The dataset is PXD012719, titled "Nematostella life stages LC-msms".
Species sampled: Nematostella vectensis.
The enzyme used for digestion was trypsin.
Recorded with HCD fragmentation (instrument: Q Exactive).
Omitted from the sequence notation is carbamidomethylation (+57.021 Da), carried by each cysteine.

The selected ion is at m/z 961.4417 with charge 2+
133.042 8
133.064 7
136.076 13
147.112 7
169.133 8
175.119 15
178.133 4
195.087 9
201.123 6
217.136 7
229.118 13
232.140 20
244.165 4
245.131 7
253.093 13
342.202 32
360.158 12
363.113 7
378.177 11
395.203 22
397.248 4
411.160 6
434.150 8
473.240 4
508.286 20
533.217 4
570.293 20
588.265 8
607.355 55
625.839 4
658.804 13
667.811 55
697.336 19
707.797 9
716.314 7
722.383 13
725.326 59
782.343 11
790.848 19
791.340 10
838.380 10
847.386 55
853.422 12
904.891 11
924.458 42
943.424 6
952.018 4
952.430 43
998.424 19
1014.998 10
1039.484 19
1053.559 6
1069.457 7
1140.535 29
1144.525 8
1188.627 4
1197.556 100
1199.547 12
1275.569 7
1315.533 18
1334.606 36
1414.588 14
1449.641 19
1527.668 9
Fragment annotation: 136.076: imm(Y) | 175.119: y1 | 195.087: internal HG | 201.123: a2 | 217.136: internal LM-CO | 229.118: b2 | 232.140: y2 | 245.131: internal LM | 253.093: internal DH | 342.202: b3 | 360.158: internal DLM | 378.177: y3-NH3 | 395.203: y3 | 411.160: internal DHGT | 473.240: b4 | 508.286: y4 | 588.265: b5 | 607.355: y5 | 658.804: y12-H2O++ | 667.811: y12++ | 697.336: a6 | 707.797: b13++ | 716.314: y13-H2O++ | 722.383: y6 | 725.326: b6 | 782.343: b7 | 790.848: y14++ | 838.380: y15-H2O++ | 847.386: y15++ | 853.422: y7 | 904.891: y16++ | 924.458: y8 | 952.430: precursor-H2O++ | 998.424: b9 | 1039.484: y9 | 1069.457: b10 | 1140.535: y10 | 1197.556: y11 | 1315.533: b12 | 1334.606: y12 | 1414.588: b13 | 1449.641: y13 | 1527.668: b14
Peptide: LDLMDHGTDAMDVLYGR - 0.99
PTMs: none
Elemental formula: C81H128N22O28S2
Calculated monoisotopic mass: 1920.8710 Da
Explained intensity: 86%
Bond coverage: 16 of 16
Protein match: dynamin GTPase (NEMVEDRAFT_v1g191557, A7SN34)
Residues: 226-242
Species: Nematostella vectensis
Residues whose order the peaks leave open: none